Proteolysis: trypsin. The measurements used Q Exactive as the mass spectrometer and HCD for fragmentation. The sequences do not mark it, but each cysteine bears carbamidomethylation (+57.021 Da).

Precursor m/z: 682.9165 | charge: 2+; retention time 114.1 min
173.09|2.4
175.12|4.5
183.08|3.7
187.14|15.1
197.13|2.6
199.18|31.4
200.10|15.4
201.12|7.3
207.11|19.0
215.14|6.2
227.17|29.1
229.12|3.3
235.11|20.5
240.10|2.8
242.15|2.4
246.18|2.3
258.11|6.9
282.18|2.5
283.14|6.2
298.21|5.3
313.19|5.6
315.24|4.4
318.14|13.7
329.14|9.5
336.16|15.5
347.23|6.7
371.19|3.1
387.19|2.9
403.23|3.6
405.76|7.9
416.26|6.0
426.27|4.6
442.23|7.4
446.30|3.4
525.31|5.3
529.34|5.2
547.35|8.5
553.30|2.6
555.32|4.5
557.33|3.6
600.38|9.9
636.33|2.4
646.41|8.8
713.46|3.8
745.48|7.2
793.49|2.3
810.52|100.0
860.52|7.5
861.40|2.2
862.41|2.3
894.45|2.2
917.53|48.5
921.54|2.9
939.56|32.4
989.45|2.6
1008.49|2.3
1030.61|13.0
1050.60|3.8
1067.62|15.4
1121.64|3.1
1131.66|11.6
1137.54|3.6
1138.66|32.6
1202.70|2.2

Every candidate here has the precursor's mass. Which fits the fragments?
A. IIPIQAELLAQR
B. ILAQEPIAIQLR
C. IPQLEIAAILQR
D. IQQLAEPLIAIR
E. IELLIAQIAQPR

The answer is B. A count of matched b and y ions gives 4 for A, 14 for B, 4 for C, 2 for D and 1 for E.

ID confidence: 99%
Fragment matches: 175.12 [y(1)], 199.18 [a(2)], 200.10 [int(AQ)], 227.17 [b(2)], 240.10 [int(QE-18)], 242.15 [int(IQ)], 258.11 [int(QE)], 282.18 [int(PIA)], 298.21 [b(3)], 313.19 [int(LAQ)], 329.14 [int(AQE)], 405.76 [y(7)^2], 416.26 [y(3)], 426.27 [b(4)], 442.23 [int(LAQE)], 525.31 [y(9)-18^2], 529.34 [y(4)], 555.32 [b(5)], 600.38 [y(5)], 713.46 [y(6)], 793.49 [y(7)-17], 810.52 [y(7)], 921.54 [y(8)-18], 939.56 [y(8)], 1050.60 [y(9)-17], 1067.62 [y(9)], 1121.64 [y(10)-17], 1138.66 [y(10)]
Probably mixed in: YATLGDVVTVTVK/2 at m/z 683.38, with 235.11 [b(2)], 246.18 [y(2)], 336.16 [b(3)], 347.23 [y(3)], 446.30 [y(4)], 547.35 [y(5)], 646.41 [y(6)], 745.48 [y(7)], 917.53 [y(9)], 1030.61 [y(10)], 1131.66 [y(11)], 1202.70 [y(12)]